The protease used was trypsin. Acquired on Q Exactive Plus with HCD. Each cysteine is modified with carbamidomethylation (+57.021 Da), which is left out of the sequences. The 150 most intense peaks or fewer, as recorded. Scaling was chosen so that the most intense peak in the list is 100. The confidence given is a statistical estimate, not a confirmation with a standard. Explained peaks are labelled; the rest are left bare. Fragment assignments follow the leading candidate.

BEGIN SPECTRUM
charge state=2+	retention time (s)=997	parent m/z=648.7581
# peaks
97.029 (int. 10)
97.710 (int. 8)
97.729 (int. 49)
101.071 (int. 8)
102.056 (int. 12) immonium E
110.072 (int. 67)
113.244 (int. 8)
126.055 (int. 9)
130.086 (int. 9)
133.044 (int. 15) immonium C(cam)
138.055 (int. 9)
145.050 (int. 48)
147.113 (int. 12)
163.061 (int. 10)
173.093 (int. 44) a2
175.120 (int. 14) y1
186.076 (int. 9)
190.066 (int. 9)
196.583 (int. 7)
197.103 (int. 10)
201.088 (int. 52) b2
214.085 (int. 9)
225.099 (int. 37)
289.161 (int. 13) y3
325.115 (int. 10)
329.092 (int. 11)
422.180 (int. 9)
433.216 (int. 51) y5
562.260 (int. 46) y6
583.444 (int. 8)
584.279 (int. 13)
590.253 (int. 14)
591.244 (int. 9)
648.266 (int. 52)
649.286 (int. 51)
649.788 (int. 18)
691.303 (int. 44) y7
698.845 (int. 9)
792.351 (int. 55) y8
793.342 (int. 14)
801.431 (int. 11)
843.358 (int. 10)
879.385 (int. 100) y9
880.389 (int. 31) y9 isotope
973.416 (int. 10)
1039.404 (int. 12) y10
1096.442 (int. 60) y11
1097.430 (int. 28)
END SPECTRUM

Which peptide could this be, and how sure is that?
AEGCSTEEGSGGR
P(correct): 99%

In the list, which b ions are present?
b2.

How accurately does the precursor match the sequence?
The m/z calculates to 648.7597, so the error is -2.4 ppm.